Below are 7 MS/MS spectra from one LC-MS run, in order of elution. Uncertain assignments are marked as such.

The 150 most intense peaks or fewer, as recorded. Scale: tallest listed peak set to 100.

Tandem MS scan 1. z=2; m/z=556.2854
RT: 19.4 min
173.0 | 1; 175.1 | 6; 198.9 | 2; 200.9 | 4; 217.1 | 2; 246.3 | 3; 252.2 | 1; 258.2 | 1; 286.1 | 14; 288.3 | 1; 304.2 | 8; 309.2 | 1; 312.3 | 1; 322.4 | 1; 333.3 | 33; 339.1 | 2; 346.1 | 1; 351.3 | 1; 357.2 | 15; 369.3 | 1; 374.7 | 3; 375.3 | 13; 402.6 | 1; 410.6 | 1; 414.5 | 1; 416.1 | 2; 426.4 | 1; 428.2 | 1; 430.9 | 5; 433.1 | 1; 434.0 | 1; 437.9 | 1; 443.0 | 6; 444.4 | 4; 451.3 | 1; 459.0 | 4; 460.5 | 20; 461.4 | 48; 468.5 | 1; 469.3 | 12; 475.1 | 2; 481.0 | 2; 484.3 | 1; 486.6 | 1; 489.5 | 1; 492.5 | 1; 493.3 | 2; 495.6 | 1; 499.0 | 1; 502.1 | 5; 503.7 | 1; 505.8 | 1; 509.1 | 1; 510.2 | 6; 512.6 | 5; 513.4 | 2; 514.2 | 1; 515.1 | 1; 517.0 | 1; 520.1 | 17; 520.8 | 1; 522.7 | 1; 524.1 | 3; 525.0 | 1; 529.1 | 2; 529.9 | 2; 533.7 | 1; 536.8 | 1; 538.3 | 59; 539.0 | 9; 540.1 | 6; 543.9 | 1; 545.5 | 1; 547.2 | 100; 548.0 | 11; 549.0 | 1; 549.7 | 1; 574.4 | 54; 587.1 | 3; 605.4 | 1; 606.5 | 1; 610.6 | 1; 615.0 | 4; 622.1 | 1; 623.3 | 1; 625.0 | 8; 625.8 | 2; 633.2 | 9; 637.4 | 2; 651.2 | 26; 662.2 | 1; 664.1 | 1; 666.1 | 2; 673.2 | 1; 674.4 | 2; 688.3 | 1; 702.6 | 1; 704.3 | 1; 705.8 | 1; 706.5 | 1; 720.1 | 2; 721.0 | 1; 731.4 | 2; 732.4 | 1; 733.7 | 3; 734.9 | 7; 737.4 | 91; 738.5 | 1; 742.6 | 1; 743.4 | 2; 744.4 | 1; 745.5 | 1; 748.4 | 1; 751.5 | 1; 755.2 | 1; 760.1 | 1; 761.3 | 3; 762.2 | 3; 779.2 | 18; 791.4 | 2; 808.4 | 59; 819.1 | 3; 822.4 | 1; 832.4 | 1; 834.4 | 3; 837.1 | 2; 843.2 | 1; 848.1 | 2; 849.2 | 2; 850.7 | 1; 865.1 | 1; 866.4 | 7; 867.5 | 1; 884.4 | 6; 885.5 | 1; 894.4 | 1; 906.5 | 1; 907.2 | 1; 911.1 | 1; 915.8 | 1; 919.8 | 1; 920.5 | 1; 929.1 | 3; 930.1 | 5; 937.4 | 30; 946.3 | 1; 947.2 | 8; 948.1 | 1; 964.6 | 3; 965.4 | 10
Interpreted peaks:
precursor-H2O(2+)	547.2
y6	737.4
b5	538.3
y7	808.4
y5	574.4
y4	461.4
y3	333.3
y8	937.4
b6	651.2
y8-H2O(2+)	460.5
b7	779.2
b5-H2O	520.1
b4-H2O	357.2
b3-H2O	286.1
b4	375.3
y8(2+)	469.3
b9	965.4
b6-H2O	633.2
b3	304.2
b8	866.4
a5	510.2
b2	175.1
y4-NH3	444.4
y2	246.3
b7-H2O	761.3
y7-NH3	791.4
y6 isotope	738.5
b8 isotope	867.5
Putative peptide: SSEAYIQSVK
Probability: 99%
Monoisotopic mass: 1110.5557 Da | Bonds covered: 8 of 9 | Source protein: Aminopyrimidine aminohydrolase (tenA, A0A136WI61) | Order taken from the database: none

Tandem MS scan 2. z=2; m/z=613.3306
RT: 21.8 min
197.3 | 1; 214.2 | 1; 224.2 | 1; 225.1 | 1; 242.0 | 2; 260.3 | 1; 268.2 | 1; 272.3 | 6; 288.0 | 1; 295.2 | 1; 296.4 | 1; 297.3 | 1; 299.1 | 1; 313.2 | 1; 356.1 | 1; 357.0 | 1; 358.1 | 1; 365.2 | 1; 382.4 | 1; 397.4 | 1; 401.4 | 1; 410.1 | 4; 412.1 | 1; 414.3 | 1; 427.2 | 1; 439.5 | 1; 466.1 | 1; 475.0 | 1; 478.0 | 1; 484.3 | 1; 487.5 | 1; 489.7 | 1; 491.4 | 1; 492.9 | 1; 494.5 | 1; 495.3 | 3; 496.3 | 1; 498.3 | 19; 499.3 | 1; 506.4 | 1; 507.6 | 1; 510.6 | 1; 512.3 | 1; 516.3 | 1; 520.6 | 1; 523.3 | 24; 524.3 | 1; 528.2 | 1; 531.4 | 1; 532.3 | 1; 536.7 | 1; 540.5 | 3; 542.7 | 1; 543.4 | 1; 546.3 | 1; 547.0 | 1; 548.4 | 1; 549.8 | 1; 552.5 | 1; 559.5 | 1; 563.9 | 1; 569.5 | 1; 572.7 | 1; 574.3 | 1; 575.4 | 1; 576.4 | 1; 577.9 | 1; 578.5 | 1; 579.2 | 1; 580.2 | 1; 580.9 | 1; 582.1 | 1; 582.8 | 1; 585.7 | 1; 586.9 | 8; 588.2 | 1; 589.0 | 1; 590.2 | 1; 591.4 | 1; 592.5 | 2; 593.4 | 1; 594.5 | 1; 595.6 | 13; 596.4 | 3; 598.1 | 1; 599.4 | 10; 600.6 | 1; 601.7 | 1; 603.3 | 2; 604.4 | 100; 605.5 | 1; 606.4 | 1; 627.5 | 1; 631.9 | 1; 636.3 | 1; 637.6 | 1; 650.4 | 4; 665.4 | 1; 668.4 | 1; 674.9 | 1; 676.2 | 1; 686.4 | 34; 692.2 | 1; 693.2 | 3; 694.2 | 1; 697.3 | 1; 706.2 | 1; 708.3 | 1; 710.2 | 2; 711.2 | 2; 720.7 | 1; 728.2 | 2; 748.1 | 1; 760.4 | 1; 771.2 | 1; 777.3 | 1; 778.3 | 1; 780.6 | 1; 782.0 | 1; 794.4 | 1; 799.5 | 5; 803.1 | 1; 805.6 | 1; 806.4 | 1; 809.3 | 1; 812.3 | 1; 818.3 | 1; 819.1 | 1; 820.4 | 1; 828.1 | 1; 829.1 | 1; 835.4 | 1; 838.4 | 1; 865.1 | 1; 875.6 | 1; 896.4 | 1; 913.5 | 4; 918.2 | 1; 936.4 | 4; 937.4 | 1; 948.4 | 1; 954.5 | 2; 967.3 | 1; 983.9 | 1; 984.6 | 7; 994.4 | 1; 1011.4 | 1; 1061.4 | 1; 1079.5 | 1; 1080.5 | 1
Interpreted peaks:
precursor-H2O(2+)	604.4
y6	686.4
b5-NH3	523.3
y4	498.3
y5	599.4
y9	984.6
y2	272.3
y7	799.5
y8	913.5
b5	540.5
y5 isotope	600.6
y4 isotope	499.3
b5-NH3 isotope	524.3
Putative peptide: QLANISTPEPR
Probability: 99%
Monoisotopic mass: 1224.6463 Da | Bonds covered: 7 of 10 | Source protein: Ribosome-recycling factor (frr, A0A1F2PEK9) | Order taken from the database: Q1-L2, P8-E9, P10-R11

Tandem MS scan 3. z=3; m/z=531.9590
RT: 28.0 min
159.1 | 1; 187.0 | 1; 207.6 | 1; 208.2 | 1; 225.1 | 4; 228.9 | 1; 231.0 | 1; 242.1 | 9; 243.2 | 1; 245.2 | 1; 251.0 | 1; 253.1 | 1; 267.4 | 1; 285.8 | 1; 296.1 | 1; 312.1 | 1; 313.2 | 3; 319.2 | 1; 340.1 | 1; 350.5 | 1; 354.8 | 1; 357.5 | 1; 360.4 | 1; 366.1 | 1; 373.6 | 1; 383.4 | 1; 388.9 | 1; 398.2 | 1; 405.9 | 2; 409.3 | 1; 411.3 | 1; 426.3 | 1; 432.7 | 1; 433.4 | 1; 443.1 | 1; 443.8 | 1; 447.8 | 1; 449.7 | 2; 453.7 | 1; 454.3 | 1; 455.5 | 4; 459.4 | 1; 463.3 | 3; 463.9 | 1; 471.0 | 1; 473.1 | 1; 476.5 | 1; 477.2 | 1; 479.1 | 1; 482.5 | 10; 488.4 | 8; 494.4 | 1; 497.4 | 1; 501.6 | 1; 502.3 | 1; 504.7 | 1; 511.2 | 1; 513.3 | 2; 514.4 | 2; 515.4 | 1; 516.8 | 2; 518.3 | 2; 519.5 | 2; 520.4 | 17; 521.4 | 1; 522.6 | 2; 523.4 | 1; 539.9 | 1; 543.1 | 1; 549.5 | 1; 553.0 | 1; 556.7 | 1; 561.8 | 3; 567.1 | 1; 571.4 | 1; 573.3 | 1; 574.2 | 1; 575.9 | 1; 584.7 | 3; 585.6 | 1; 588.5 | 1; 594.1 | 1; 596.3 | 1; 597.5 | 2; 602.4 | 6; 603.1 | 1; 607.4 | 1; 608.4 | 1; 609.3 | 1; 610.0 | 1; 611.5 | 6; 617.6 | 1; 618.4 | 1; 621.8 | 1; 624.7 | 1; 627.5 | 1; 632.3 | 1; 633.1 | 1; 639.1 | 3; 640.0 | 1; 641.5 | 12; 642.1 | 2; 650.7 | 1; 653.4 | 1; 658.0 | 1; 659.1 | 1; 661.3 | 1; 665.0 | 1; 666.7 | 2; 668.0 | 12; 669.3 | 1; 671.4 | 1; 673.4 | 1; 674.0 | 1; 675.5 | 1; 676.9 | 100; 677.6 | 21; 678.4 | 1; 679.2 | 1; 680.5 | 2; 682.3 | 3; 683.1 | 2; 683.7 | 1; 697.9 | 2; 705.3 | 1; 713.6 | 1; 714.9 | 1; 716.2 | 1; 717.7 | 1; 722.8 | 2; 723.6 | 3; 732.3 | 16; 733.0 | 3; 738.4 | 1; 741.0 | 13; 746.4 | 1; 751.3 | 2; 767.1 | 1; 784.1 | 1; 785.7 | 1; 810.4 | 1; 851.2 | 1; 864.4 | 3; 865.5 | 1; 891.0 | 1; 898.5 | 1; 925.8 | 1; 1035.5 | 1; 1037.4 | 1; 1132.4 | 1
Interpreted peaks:
y12(2+)	676.9
y13(2+)	741.0
y12-H2O(2+)	668.0
y11(2+)	641.5
b13-H2O(3+)	482.5
b2	242.1
b13(3+) or y13-H2O(3+)	488.4
b2-NH3	225.1
y8(2+)	463.3
b11(2+)	639.1
y10(2+)	584.7
b3	313.2
Putative peptide: LQAINEDKNIHSVL
Probability: 99%
Monoisotopic mass: 1592.8522 Da | Bonds covered: 6 of 13 | Source protein: Bifunctional protein FolD (folD, A0A1F2PEK7) | Order taken from the database: N5-E6, D7-H11, S12-L14

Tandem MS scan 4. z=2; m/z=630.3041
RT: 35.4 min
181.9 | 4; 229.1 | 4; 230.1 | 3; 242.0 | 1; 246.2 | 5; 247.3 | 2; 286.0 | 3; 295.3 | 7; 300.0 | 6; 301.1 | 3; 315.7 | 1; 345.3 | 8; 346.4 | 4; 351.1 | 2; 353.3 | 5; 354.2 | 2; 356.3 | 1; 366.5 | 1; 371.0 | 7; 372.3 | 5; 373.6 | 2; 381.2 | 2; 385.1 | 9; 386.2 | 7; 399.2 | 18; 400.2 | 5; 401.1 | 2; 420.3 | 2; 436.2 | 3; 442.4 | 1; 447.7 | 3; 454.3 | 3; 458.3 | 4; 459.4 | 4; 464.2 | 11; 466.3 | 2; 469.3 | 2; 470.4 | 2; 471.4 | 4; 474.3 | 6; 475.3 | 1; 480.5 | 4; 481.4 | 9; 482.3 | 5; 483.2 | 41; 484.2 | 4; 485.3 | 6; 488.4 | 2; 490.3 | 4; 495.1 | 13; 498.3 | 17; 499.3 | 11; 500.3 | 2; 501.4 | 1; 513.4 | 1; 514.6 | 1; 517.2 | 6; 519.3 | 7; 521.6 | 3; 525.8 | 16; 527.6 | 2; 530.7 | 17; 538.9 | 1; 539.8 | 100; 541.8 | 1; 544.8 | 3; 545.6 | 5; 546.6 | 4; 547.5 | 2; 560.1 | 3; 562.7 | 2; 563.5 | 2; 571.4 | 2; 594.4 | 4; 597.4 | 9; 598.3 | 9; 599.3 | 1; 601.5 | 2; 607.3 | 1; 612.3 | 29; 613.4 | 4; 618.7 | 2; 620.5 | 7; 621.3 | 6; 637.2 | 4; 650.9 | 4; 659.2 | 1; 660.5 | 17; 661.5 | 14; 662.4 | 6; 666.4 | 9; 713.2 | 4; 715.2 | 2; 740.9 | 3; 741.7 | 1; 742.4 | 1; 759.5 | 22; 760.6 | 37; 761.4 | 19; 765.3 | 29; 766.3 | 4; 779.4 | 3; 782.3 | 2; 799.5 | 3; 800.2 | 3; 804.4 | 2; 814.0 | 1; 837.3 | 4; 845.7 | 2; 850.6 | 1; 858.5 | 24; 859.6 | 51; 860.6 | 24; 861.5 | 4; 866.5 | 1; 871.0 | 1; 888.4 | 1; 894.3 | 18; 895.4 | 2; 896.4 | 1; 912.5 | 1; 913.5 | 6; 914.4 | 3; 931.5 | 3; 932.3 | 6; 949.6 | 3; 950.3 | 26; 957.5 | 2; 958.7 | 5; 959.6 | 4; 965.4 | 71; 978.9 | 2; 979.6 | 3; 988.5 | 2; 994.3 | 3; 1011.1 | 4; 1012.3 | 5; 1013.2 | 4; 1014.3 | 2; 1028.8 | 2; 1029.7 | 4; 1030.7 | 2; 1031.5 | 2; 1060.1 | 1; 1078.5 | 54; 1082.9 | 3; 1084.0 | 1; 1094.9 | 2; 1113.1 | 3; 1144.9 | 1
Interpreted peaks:
b9(2+)	539.8
b8	965.4
b9	1078.5
b8(2+)	483.2
b6	765.3
b7	894.3
y4	495.1
b5	666.4
y2	295.3
b4	519.3
b6 isotope	766.3
y5	594.4
b7 isotope	895.4
Putative peptide: KC(cam)TEFVEALY
Probability: 98%
Monoisotopic mass: 1258.5904 Da | Bonds covered: 6 of 9 | Source protein: Cyclodeaminase/cyclohydrolase family protein (fchA, A0A1F2PCK9) | Order taken from the database: K1-E4

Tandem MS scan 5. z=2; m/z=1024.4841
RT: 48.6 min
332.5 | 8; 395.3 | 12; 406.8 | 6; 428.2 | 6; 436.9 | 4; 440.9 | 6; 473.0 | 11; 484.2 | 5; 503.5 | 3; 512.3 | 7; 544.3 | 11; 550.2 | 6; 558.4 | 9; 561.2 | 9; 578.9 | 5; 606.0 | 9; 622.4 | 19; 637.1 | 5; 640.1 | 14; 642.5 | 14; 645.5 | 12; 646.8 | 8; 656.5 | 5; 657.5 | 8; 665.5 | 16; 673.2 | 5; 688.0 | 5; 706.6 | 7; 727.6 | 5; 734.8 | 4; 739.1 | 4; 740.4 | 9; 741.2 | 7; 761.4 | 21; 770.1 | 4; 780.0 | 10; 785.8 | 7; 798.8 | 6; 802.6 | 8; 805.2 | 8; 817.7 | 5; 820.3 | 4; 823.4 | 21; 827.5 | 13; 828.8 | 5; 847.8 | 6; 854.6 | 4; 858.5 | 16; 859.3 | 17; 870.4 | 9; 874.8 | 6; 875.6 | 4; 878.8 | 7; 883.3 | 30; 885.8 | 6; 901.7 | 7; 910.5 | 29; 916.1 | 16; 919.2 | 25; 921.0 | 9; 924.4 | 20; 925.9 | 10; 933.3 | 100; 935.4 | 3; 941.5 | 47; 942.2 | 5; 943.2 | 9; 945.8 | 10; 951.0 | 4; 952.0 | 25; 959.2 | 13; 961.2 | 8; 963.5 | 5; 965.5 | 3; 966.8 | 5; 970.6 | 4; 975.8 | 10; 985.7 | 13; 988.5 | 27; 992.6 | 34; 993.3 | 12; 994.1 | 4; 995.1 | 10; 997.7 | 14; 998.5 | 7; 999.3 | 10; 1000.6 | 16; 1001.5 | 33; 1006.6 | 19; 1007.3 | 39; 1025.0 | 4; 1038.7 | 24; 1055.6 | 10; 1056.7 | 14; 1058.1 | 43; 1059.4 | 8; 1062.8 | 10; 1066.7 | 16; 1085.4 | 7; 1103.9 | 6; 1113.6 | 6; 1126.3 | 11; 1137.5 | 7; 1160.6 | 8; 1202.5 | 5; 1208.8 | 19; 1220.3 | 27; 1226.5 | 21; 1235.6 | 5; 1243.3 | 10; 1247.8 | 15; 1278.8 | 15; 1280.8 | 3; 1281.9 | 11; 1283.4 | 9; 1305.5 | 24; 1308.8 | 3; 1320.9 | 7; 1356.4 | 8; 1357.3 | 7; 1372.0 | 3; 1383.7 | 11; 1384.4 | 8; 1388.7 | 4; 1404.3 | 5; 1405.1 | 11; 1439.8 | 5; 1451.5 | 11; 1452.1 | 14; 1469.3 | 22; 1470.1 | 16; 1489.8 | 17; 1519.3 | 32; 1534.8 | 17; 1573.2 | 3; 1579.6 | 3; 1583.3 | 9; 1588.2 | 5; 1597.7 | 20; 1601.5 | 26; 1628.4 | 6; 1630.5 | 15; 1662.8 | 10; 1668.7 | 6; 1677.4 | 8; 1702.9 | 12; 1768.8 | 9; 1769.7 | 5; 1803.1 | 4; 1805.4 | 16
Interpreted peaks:
y8	933.3
b9	1058.1
y11	1220.3
b13	1469.3
b14	1597.7
b13 isotope	1470.1
b13-H2O	1451.5
y12	1383.7
b11	1243.3
y7	805.2
b12	1356.4
b12 isotope	1357.3
y11-H2O	1202.5
a6	637.1
y5	578.9
b14-H2O	1579.6
Putative peptide: LDDYASYETGQLIQADVF
Probability: 50%

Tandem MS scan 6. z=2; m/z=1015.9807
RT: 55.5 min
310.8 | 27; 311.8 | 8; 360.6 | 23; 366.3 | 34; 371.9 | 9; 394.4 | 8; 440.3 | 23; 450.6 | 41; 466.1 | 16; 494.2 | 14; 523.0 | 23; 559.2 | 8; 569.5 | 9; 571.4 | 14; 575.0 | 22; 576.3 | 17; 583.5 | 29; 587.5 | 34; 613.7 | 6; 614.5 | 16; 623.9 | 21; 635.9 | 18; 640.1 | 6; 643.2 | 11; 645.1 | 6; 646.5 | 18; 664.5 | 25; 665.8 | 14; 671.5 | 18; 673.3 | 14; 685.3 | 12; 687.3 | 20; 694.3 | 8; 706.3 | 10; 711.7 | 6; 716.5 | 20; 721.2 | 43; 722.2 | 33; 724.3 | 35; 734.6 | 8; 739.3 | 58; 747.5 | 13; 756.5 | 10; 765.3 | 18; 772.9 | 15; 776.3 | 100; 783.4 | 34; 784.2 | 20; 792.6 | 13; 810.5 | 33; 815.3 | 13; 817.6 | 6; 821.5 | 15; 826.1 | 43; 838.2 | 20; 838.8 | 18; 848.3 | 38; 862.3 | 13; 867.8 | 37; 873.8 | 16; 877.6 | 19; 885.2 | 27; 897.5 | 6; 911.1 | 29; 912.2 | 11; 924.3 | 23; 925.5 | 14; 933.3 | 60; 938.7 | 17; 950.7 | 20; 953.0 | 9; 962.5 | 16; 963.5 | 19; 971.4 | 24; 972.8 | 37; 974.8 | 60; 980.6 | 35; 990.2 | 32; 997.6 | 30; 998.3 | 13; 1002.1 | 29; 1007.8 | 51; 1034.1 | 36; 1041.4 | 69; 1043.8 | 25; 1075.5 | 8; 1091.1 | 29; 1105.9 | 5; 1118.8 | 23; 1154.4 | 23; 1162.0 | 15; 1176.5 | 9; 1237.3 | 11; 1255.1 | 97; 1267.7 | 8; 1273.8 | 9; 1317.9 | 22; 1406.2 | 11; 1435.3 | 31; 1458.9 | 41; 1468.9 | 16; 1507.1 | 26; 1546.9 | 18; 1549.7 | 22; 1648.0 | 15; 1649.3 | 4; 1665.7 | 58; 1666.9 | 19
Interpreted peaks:
y7	776.3
b9	1041.4
b15	1665.7
precursor-NH3(2+)	1007.8
y3	366.3
y9	990.2
b10	1154.4
y13	1468.9
b11-H2O	1237.3
Putative peptide: NYPGMTFTELTPEAIAEF
Probability: 45%

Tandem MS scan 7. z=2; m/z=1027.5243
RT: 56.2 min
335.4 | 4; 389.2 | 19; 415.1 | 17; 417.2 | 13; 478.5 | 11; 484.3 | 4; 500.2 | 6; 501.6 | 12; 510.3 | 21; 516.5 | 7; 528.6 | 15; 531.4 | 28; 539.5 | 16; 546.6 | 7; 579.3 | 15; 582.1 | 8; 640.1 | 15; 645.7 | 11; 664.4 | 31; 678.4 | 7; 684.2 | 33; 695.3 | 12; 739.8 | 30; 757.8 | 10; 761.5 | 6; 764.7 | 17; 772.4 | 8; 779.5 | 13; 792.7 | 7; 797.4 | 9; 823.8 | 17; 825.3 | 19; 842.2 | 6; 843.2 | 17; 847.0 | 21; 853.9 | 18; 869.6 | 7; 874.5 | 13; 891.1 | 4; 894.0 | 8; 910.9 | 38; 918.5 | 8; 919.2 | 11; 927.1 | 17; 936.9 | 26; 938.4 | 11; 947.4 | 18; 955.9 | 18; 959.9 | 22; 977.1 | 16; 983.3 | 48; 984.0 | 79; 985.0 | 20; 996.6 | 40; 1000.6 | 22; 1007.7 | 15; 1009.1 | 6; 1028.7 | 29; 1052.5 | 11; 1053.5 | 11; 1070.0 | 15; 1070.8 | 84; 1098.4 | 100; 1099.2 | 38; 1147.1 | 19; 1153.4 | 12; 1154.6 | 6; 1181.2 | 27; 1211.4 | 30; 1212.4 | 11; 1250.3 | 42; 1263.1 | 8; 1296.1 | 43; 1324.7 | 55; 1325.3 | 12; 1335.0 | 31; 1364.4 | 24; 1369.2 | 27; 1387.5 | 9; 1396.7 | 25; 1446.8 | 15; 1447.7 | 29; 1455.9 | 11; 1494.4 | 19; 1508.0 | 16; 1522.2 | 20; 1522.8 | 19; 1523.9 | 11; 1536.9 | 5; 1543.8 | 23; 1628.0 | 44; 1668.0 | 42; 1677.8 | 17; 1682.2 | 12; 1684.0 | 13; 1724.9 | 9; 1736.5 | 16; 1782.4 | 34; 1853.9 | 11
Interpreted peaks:
y9	1098.4
y11	1324.7
y8	983.3
y10	1211.4
y4	531.4
b13	1522.8
y10 isotope	1212.4
b13 isotope	1523.9
b9-H2O	1052.5
b5	582.1
y7-NH3	869.6
b7	842.2
Putative peptide: TM(ox)DFAFLLDPELIC(cam)VPR selected as M+1
Probability: 60%

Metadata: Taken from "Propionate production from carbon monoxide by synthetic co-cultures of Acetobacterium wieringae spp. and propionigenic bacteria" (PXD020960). The study's record names Acetobacterium wieringae and Anaerotignum neopropionicum DSM 3847. The study asks how a synthetic co-culture of the carboxydotrophic acetogen Acetobacterium wieringae strain JM and the propionigenic Anaerotignum neopropionicum converts carbon monoxide into propionate. Co-cultures grown on CO with acetate were sampled for proteomics at the acetogenic phase (day 4) and at later propionigenic phases (days 11 and 15); gel lanes were cut into slices and measured separately. Digested with trypsin. Setup: LTQ Orbitrap, CID. MS2 resolution: low (0.5 m/z tolerance).